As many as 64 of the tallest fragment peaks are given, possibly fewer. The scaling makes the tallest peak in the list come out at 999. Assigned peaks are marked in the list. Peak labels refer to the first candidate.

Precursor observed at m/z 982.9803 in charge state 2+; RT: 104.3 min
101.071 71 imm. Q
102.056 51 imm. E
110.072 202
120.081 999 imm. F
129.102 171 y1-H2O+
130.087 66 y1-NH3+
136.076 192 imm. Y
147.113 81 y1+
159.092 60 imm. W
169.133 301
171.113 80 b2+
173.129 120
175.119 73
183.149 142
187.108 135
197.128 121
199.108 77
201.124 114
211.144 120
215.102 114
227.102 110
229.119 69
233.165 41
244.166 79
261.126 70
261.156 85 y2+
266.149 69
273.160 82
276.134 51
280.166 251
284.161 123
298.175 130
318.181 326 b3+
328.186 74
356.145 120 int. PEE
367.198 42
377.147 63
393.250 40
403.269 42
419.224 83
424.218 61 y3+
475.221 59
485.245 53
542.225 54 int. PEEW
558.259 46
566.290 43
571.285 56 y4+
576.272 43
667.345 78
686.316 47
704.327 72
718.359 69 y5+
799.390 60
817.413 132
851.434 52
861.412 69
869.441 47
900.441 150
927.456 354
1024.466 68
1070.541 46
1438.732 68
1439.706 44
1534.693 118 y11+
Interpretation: LGFLPEEWFQFFYNK - 0.99
Share of listed intensity explained: 37%
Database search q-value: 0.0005
Protein's organism: Drosophila melanogaster
Residues whose order the peaks leave open: L1-G2, P5-Q10

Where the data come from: The sample was obtained from Drosophila melanogaster. Peptides were produced with trypsin as the protease. Mass spectrometer Q Exactive, fragmentation HCD.